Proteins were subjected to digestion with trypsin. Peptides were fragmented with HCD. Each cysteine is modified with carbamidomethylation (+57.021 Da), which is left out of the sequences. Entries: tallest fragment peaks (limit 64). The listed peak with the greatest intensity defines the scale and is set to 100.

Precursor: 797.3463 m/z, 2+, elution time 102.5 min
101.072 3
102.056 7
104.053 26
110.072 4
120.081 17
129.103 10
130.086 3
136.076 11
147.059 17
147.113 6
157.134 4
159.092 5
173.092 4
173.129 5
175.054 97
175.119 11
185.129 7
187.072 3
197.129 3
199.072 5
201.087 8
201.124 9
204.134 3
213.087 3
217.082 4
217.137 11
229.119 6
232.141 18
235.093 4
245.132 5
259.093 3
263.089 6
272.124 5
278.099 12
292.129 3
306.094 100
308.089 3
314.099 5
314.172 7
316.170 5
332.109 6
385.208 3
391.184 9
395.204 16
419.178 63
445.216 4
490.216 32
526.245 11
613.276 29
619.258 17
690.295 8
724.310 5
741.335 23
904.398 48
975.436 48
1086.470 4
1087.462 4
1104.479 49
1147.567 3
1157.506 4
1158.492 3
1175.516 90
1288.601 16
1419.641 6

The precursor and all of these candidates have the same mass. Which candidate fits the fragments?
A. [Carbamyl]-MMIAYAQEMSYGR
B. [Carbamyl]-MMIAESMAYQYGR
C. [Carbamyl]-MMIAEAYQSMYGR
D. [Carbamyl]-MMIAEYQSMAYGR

Choice C, [Carbamyl]-MMIAEAYQSMYGR. Matched b and y ions by option: 13 for A, 13 for B, 18 for C and 13 for D.

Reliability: 99%
Annotated peaks:
101.072  immonium Q
102.056  immonium E
104.053  immonium M
136.076  immonium Y
147.059  a1
157.134  internal IA-CO
173.092  internal AE-CO
175.054  b1
175.119  y1
185.129  internal IA
201.087  internal AE
217.137  internal MI-CO
232.141  y2
245.132  internal MI
272.124  internal AEA
278.099  a2
292.129  internal YQ
306.094  b2
314.172  internal IAE
316.170  internal MIA
385.208  internal IAEA
391.184  a3
395.204  y3
419.178  b3
490.216  b4
526.245  y4
613.276  y5
619.258  b5
690.295  b6
724.310  y6-NH3
741.335  y6
904.398  y7
975.436  y8
1086.470  y9-H2O
1087.462  y9-NH3
1104.479  y9
1157.506  y10-H2O
1158.492  y10-NH3
1175.516  y10
1288.601  y11
1419.641  y12